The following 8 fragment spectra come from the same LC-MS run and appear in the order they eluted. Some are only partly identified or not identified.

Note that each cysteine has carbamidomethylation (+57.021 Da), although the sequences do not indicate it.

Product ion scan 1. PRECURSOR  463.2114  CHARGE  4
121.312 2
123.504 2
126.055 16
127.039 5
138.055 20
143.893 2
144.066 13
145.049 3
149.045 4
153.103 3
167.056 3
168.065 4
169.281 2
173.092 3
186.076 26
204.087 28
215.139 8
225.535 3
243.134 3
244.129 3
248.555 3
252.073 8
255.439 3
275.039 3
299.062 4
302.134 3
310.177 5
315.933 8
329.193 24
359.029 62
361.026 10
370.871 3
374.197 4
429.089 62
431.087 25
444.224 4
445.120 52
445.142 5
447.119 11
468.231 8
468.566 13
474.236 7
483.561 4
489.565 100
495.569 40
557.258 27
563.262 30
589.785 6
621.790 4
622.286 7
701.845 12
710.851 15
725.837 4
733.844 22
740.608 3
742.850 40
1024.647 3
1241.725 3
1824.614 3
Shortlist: no peptide assigned
Precursor neutral mass: 1848.816 Da

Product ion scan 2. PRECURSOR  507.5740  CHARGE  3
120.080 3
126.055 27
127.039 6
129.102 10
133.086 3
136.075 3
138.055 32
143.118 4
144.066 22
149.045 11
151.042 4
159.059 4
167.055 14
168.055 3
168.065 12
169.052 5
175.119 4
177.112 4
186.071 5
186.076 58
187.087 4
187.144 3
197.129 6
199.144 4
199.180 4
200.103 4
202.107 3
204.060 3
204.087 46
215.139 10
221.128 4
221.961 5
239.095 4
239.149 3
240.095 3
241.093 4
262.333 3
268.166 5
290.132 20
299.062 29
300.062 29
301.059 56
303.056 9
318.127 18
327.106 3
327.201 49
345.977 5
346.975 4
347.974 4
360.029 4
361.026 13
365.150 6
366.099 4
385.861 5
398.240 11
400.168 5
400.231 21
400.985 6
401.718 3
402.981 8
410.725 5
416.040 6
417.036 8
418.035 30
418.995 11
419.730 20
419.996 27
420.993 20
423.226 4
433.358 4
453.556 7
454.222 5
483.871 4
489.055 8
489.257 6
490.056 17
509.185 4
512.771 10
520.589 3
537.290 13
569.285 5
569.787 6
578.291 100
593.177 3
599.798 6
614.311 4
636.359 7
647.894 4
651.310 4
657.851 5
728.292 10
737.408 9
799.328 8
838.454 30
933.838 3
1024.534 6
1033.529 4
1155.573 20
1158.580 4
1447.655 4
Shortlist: {"MWTTVHPGAR and O-linked sugar of composition HexNAc1Hex1 (+365.132 Da), position not fixed by the fragments": "strong"}
Precursor neutral mass: 1519.700 Da
Ions assigned:
- 138.06: oxonium HexNAc fragment
- 144.07: oxonium HexNAc fragment
- 168.07: oxonium HexNAc-2H2O
- 175.12: y1
- 186.08: oxonium HexNAc-H2O
- 204.09: oxonium HexNAc
- 290.13: a2
- 318.13: b2
- 385.86: Y0(3+)
- 400.23: y4
- 410.73: y8-H2O(2+)
- 419.73: y8(2+)
- 453.56: Y1(3+)
- 512.77: y9(2+)
- 537.29: y5
- 578.29: Y0(2+)
- 636.36: y6
- 737.41: y7
- 838.45: y8
- 1024.53: y9
- 1155.57: Y0

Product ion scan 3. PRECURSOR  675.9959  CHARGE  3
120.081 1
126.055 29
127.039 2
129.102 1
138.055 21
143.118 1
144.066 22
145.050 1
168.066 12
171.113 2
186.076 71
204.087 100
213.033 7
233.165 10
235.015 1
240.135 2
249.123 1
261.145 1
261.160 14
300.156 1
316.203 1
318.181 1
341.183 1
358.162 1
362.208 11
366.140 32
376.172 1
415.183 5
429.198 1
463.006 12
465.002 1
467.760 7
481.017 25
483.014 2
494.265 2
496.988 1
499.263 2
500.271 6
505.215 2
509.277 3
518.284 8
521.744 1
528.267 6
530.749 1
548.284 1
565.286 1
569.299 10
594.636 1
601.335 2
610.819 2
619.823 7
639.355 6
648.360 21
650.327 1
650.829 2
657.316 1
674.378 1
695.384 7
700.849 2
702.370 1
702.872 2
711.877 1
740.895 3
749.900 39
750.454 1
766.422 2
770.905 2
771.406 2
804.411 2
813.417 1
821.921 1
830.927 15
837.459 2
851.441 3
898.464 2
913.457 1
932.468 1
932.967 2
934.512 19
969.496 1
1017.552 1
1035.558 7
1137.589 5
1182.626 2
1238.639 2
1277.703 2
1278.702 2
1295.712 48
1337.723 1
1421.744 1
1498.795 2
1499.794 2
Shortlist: {"KAVPQNHFLN[Glycan:HexNAc2Hex2]K": "strong"}
Theoretical neutral mass: 2024.9790 Da
Precursor neutral mass: 2024.966 Da
Ions assigned:
- 120.08: Imm-F
- 129.10: y1-H2O
- 138.06: oxonium HexNAc fragment
- 143.12: internal-AV-CO
- 144.07: oxonium HexNAc fragment
- 168.07: oxonium HexNAc-2H2O
- 171.11: internal-AV
- 186.08: oxonium HexNAc-H2O
- 204.09: oxonium HexNAc
- 261.16: y2
- 366.14: oxonium HexHexNAc
- 499.26: y8(2+)
- 500.27: Y1(3+)
- 509.28: b9-H2O(2+)
- 518.28: b9(2+)
- 648.36: Y0(2+)
- 749.90: Y1(2+)
- 851.44: Y2(2+)
- 932.47: Y3(2+)
- 932.97: Y3(2+)+i
- 1017.55: b9-H2O
- 1035.56: b9
- 1295.71: Y0
- 1498.80: Y1
- 1499.79: Y1+i

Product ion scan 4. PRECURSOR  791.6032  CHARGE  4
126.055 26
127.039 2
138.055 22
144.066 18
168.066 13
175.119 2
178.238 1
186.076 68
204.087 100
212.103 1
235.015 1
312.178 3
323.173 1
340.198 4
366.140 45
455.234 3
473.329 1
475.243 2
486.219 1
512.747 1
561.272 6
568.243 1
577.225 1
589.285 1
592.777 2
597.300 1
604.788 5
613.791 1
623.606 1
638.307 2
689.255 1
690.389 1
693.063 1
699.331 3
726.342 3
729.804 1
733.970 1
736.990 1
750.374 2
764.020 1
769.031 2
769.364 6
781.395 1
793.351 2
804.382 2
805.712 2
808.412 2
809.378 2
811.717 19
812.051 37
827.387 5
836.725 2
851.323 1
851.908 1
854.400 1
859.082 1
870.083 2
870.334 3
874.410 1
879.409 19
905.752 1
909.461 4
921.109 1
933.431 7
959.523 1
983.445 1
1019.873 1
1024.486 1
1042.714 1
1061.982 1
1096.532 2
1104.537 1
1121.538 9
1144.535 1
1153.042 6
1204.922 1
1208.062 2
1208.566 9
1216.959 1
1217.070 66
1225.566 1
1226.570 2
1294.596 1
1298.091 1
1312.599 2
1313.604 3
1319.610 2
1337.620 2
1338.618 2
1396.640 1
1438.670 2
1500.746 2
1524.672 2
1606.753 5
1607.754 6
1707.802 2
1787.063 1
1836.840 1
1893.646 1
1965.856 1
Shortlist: {"GAPNKEETPATESPDTGLYYHR with O-linked sugar of composition HexNAc2Hex2 (+730.264 Da); the site is not settled": "strong"}
Precursor neutral mass: 3162.384 Da
Ions assigned:
- 138.06: oxonium HexNAc fragment
- 144.07: oxonium HexNAc fragment
- 168.07: oxonium HexNAc-2H2O
- 175.12: y1
- 186.08: oxonium HexNAc-H2O
- 204.09: oxonium HexNAc
- 212.10: internal-PN
- 312.18: y2
- 340.20: internal-PNK
- 366.14: oxonium HexHexNAc
- 455.23: y7(2+)
- 475.24: y3
- 486.22: internal-PATES
- 512.75: y8(2+)
- 561.27: y9(2+)
- 597.30: b6
- 604.79: y10(2+)
- 638.31: y4
- 699.33: internal-PNKEET
- 726.34: b7
- 769.03: y20(3+)
- 769.36: y20(3+)+i
- 808.41: y6
- 809.38: b8-H2O
- 811.72: Y0(3+)
- 812.05: Y0(3+)+i
- 827.39: b8
- 854.40: y15(2+)
- 879.41: Y1(3+)
- 909.46: y7
- 983.45: y17(2+)
- 1024.49: y8
- 1096.53: b11
- 1121.54: y9
- 1144.54: y20-NH3(2+)
- 1153.04: y20(2+)
- 1208.57: y10
- 1217.07: Y0(2+)
- 1225.57: b12
- 1226.57: b12+i
- 1294.60: b13-H2O
- 1312.60: b13
- 1313.60: b13+i
- 1319.61: y11-H2O
- 1337.62: y11
- 1338.62: y11+i
- 1438.67: y12
- 1524.67: b15
- 1606.75: y14
- 1607.75: y14+i
- 1707.80: y15
- 1836.84: y16

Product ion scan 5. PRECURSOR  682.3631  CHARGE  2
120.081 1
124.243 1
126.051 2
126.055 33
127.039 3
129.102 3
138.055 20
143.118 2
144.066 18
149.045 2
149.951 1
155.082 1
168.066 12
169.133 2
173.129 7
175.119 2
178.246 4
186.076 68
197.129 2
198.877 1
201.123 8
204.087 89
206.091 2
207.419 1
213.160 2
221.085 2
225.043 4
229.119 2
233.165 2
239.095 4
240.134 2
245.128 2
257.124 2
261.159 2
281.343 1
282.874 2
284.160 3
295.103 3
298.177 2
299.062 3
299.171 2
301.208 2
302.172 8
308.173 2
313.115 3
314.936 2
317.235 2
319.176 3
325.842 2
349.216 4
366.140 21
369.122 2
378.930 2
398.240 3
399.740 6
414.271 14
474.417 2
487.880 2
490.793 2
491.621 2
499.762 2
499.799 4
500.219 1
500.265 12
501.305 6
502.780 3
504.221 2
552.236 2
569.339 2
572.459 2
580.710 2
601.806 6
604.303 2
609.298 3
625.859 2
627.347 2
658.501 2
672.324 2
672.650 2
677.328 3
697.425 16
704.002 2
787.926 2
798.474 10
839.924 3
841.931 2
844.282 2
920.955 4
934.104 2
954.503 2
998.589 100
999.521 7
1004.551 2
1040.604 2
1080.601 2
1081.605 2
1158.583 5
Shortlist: {"TVTPVSPLGK + O-linked sugar of composition HexNAc1Hex1 (+365.132 Da) (site open)": "strong"}
Precursor neutral mass: 1362.712 Da
Ions assigned:
- 129.10: y1-H2O
- 138.06: oxonium HexNAc fragment
- 144.07: oxonium HexNAc fragment
- 168.07: oxonium HexNAc-2H2O
- 169.13: internal-PV-CO
- 173.13: a2
- 186.08: oxonium HexNAc-H2O
- 197.13: internal-PV
- 201.12: b2
- 204.09: oxonium HexNAc
- 284.16: b3-H2O
- 298.18: internal-VTP
- 302.17: b3
- 349.22: y7(2+)
- 366.14: oxonium HexHexNAc
- 399.74: y8(2+)
- 414.27: y4
- 499.80: Y0(2+)
- 501.31: y5
- 697.43: y7
- 798.47: y8
- 998.59: Y0

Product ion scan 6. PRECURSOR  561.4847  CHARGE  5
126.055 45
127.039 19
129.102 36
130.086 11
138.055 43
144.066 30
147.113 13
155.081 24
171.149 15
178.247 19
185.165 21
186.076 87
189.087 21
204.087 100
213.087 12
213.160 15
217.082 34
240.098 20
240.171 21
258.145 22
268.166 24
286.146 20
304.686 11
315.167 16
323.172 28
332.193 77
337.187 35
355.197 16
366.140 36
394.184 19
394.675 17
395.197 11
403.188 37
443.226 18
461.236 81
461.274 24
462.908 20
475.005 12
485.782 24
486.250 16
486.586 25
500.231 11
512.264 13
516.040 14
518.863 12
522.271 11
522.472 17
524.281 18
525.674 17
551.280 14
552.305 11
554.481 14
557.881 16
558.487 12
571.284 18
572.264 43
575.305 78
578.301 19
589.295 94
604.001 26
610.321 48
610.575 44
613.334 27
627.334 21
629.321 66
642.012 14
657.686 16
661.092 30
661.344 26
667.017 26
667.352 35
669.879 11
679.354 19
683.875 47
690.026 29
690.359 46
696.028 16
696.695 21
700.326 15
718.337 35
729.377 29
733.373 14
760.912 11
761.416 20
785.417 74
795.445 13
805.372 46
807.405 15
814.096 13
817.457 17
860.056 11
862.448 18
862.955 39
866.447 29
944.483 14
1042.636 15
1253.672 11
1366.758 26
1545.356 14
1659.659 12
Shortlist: {"KSSSSRTPLTHALPGLSEQEGQK + O-linked sugar of composition HexNAc1Hex1 (+365.132 Da) (site open)": "strong"}
Precursor neutral mass: 2802.387 Da
Ions assigned:
- 129.10: y1-H2O
- 130.09: y1-NH3
- 138.06: oxonium HexNAc fragment
- 144.07: oxonium HexNAc fragment
- 147.11: y1
- 155.08: internal-PG
- 186.08: oxonium HexNAc-H2O
- 189.09: internal-SE-CO
- 204.09: oxonium HexNAc
- 217.08: internal-SE
- 258.15: y2-NH3
- 268.17: internal-LPG
- 286.15: y5-H2O(2+)
- 315.17: y3-NH3
- 332.19: y3
- 355.20: internal-PGLS
- 366.14: oxonium HexHexNAc
- 394.18: y7-H2O(2+)
- 394.68: y7-NH3(2+)
- 403.19: y7(2+)
- 443.23: y4-H2O
- 461.24: y4
- 571.28: y5-H2O
- 572.26: y5-NH3
- 589.30: y5
- 610.32: Y0(4+)
- 610.58: Y0(4+)+i
- 627.33: b12(2+)
- 661.09: Y1(4+)
- 661.34: Y1(4+)+i
- 683.88: b13(2+)
- 700.33: y6-H2O
- 718.34: y6
- 760.91: b15(2+)
- 761.42: b15(2+)+i
- 805.37: y7
- 817.46: b16(2+)
- 1253.67: b12
- 1366.76: b13

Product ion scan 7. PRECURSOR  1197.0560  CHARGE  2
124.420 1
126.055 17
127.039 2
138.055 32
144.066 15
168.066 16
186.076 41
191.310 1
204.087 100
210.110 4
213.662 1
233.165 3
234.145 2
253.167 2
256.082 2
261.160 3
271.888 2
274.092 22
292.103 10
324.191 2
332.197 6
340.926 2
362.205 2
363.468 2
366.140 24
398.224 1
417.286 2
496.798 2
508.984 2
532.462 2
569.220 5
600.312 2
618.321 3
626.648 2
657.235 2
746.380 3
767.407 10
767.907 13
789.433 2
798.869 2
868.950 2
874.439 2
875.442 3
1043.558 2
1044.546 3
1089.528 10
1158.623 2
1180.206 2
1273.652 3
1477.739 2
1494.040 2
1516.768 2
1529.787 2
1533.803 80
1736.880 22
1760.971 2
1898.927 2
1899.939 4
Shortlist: {"IFAISQQQQQQSK with O-linked sugar of composition HexNAc2Hex1NeuAc1 (+859.307 Da); the site is not settled": "strong"}
Precursor neutral mass: 2392.097 Da
Ions assigned:
- 138.06: oxonium HexNAc fragment
- 144.07: oxonium HexNAc fragment
- 168.07: oxonium HexNAc-2H2O
- 186.08: oxonium HexNAc-H2O
- 204.09: oxonium HexNAc
- 233.17: a2
- 234.15: y2
- 261.16: b2
- 274.09: oxonium NeuAc-H2O
- 292.10: oxonium NeuAc
- 332.20: b3
- 362.21: y3
- 366.14: oxonium HexHexNAc
- 600.31: y5-H2O
- 618.32: y5
- 657.24: oxonium HexHexNAcNeuAc
- 746.38: y6
- 767.41: Y0(2+)
- 767.91: Y0(2+)+i
- 868.95: Y1(2+)
- 874.44: y7
- 1044.55: b9
- 1089.53: y9
- 1273.65: y11
- 1533.80: Y0
- 1736.88: Y1

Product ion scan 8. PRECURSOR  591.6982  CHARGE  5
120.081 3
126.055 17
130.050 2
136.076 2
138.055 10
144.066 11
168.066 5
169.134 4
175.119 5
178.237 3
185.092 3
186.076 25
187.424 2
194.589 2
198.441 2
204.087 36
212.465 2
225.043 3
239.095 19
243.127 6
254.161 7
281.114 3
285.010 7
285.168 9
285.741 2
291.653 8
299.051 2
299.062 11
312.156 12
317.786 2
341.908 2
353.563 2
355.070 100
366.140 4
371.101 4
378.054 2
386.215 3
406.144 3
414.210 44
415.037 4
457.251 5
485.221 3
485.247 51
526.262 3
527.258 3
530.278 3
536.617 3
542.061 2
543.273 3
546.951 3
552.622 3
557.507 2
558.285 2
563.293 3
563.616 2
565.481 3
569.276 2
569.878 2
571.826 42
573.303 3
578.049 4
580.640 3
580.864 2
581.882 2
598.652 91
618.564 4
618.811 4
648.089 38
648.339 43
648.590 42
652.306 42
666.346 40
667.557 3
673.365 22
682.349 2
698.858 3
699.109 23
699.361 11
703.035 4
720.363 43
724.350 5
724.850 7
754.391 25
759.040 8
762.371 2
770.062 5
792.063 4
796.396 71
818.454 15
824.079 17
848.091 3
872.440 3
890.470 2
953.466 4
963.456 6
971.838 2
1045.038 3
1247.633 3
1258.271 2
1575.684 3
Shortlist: unidentified
Precursor neutral mass: 2953.455 Da

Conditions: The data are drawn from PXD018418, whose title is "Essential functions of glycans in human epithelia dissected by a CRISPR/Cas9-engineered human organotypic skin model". The biological source of the sample is Homo sapiens. Conditions of this sample: run type: fraction series; strain: N/TERT-1 keratinocytes; material: cells; medium: Keratinocyte Serum-free Medium; extract: Jacalin LWAC O-GalNAc glycopeptide enrichment after neuraminidase; fraction: high pH fraction 3. The protein sample was treated with trypsin for digestion. Instrument = Orbitrap Fusion Lumos.